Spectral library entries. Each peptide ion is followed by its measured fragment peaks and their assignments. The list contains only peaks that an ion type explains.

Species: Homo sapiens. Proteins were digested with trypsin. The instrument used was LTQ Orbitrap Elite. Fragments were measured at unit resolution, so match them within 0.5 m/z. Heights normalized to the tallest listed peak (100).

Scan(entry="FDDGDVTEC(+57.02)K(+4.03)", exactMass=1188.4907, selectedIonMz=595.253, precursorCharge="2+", Mz=[263.04,311.23,440.27,541.36,586.17,631.33,640.38,732.39,812.45,813.45,927.48,928.42,1042.52], I=[9,5,6,20,100,6,13,7,10,5,24,7,6], label=["b2","y2","y3","y4","parent-H2O++","b6-H2O","y5","b7-H2O","y7","y7 iso1","y8","y8 iso1","y9"])
Reliability: 99%